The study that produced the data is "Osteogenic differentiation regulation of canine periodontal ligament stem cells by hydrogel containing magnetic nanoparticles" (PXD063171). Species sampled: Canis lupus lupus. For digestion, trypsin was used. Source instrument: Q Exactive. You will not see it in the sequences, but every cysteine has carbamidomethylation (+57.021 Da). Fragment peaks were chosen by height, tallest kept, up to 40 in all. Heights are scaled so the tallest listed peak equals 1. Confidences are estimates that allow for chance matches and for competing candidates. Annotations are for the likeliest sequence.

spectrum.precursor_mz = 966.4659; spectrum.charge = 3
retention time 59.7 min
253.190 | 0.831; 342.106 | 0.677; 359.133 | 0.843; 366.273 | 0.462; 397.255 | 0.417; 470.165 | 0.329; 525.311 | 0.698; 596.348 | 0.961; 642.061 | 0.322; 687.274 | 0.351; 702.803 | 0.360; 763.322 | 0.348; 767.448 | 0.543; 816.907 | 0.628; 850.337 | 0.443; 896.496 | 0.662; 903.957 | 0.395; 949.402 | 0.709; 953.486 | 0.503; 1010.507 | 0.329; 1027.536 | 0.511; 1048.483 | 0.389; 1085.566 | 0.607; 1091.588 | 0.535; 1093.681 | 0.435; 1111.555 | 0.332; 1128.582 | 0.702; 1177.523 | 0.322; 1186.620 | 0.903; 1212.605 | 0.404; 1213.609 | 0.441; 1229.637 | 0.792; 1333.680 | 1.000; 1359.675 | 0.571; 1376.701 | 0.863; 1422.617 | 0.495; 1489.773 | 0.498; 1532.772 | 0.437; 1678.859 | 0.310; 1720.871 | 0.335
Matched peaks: 397.255 y3 | 525.311 y5 | 596.348 y6 | 767.448 y7 | 896.496 y8 | 1027.536 y9 | 1128.582 y10 | 1229.637 y11 | 1376.701 y12 | 1532.772 y14 | 1720.871 y16 | 359.133 b3 | 687.274 b7 | 850.337 b8 | 949.402 b9 | 1048.483 b10 | 1177.523 b11 | 1422.617 b14 | 1010.507 y9-NH3 | 1111.555 y10-NH3 | 1212.605 y11-NH3 | 1359.675 y12-NH3 | 1213.609 y11-NH3 iso1
Peptide call: WGDAGAEYVVESTGVFTTMEK[+43.0058]AGAHLK
Match confidence: 90%
PTMs: carbamylation on K21; Matched intensity: 58%; Bonds covered: 17 of 26; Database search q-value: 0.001; Observed mass: 2896.376 Da; Stretches of unproven order: W1-D3, A4-E7, S12-T13, G23-A24, H25-K27